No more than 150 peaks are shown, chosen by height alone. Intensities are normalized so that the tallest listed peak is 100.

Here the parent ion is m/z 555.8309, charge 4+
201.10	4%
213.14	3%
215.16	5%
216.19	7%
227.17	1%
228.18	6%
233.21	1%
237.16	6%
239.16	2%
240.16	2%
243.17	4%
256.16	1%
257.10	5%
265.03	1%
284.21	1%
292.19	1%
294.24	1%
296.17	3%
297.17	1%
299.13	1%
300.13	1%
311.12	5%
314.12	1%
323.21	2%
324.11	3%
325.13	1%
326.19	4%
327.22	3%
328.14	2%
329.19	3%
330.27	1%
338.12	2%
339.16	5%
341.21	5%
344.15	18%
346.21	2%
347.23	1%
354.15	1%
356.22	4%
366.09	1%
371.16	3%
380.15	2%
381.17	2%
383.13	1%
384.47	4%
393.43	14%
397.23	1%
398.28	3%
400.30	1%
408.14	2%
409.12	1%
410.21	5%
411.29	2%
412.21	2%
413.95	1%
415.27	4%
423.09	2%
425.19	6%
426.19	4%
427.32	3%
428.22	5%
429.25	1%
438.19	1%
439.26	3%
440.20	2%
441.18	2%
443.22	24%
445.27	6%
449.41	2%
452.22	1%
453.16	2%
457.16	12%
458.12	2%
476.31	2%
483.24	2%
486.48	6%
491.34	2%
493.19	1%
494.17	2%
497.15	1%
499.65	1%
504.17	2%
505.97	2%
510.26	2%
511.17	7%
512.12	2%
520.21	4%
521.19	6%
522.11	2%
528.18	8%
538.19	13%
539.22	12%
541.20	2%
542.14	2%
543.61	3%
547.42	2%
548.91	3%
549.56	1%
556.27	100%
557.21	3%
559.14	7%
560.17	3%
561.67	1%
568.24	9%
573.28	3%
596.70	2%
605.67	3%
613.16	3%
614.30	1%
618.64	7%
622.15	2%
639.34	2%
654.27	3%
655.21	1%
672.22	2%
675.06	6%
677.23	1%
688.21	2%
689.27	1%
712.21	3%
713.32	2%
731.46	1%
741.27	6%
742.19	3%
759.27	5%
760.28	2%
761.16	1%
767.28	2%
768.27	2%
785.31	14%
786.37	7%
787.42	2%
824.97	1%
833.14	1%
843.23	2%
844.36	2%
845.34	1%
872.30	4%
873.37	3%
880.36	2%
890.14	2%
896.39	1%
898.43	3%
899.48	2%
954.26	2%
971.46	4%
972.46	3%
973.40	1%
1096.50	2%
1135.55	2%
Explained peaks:
443.22 → b4
785.31 → y7
393.43 → y7^2+
538.19 → b5-H2O
786.37 → y7 isotope
425.19 → b4-H2O
257.10 → y2-H2O
201.10 → b2
898.43 → y8
296.17 → b3-H2O
613.16 → b6
548.91 → b11^2+
573.28 → y5
712.21 → y13^2+
899.48 → y8 isotope
688.21 → y6
1096.50 → b11
314.12 → b3
614.30 → b6 isotope
Hits: {"VTLELGGKSPNILLPDANLKK": "99%"}
Chemical formula: C100H174N26O30 | Intensity explained: 19% | Stretches of unproven order: V1-T2, L5-G6, G7-K8, S9-N11, A17-K21

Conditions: The biological source of the sample is Bacillus subtilis subsp. subtilis NCIB 3610 = ATCC 6051 = DSM 10. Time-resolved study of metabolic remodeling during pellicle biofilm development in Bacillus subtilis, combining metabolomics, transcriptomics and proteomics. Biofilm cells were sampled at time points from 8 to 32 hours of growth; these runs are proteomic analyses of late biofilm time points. Sample conditions: strain: NCIB 3610; material: pellicle biofilm cells; time: 28 h. Proteolysis was carried out with trypsin. Fragmentation was done with HCD. MS2 resolution: low (0.5 m/z tolerance).